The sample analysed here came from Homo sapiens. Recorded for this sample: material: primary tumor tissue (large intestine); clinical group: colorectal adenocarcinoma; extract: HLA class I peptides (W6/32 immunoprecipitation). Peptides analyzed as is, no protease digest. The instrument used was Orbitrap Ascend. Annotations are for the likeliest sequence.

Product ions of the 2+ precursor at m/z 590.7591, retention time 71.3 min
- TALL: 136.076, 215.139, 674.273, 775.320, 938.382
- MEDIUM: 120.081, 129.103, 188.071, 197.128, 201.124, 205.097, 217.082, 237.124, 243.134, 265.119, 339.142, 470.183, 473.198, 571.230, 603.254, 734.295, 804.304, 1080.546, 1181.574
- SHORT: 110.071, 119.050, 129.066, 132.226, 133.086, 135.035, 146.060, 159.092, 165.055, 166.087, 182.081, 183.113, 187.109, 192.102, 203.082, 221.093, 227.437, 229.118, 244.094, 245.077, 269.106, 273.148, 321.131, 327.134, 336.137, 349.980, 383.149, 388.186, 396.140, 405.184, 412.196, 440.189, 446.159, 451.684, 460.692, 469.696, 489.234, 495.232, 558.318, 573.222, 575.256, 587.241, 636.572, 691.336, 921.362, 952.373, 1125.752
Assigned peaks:
205.097,y1 +W
336.137,y2 +M
473.198,y3 +H
587.241,y4 +N
674.273,y5 +S
775.320,y6 +T
938.382,y7 +Y
469.696,y7^2
243.134,b2 +EI
921.362,y7-NH3
460.692,y7-H2O^2
388.186,b3-H2O
489.234,b4-H2O
215.139,a2
237.124,YT-CO internal
265.119,YT internal
269.106,HM internal
321.131,SNH-H2O internal
339.142,SNH internal
383.149,NHM internal
440.189,TSNH internal
470.183,SNHM internal
110.071,H immonium
136.076,Y immonium
159.092,W immonium
Putative peptide: EIYTSNHMW
Certainty: 0.99
Mods: none
Chemical formula: C53H73N13O16S
Theoretical neutral mass: 1179.5019 Da
Backbone bonds with an ion: 7 of 8
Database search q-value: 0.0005
Protein: Inositol 1,4,5-trisphosphate-gated calcium channel ITPR1 (ITPR1, Q14643)
Position in protein: 1449-1457
Order taken from the database: E1-I2